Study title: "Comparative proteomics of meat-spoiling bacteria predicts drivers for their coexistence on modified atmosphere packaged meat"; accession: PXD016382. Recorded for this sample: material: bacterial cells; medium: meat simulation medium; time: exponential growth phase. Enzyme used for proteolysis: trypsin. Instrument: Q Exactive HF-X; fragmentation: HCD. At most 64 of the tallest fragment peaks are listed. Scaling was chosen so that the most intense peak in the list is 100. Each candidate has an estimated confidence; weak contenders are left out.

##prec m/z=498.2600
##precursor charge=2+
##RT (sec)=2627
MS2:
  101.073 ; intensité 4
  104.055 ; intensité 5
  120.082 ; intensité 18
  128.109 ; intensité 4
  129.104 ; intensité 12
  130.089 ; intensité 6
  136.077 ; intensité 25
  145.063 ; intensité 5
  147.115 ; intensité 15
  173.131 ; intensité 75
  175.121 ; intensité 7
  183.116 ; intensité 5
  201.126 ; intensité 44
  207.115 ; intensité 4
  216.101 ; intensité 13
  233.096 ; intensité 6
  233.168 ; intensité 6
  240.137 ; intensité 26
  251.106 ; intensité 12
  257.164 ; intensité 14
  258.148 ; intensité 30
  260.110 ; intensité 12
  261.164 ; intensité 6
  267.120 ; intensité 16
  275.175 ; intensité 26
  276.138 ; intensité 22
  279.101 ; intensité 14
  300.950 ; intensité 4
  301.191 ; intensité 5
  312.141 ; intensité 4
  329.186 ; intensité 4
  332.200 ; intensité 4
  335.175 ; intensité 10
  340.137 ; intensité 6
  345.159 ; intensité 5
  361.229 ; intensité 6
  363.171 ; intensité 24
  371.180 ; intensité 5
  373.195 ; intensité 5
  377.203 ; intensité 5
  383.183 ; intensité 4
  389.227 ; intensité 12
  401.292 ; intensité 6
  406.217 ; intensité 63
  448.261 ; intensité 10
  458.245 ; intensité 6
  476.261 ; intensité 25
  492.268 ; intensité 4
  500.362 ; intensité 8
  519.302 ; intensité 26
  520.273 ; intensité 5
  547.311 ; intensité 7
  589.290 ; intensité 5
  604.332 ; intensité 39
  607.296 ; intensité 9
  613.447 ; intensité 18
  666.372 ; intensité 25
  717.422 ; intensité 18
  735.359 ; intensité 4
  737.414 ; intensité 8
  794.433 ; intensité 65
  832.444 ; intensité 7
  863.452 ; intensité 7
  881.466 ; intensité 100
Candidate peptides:
1. YDIGAVAMR (confidence 99%)
Modified residues: none
Monoisotopic mass: 994.4906 Da
Mass error: +14.9 ppm
Matched intensity: 14%
Bond coverage: 6 of 8
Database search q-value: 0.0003
Precursor neutral mass: 994.505 Da
Assigned peaks:
m/z 104.055: imm. M
m/z 136.077: imm. Y
m/z 175.121: y(1)
m/z 251.106: a(2)
m/z 279.101: b(2)
m/z 377.203: y(3)
m/z 547.311: y(5)
m/z 604.332: y(6)
m/z 717.422: y(7)
m/z 832.444: y(8)
Likely co-fragmented peptide: ISGAFIMQK/2 at m/z 497.78, with y(1) 147.115, b(2) 201.126, b(3) 258.148, y(2) 275.175, b(4) 329.186, y(3) 406.217, y(4) 519.302, y(5) 666.372, y(6) 737.414, y(7) 794.433, y(8) 881.466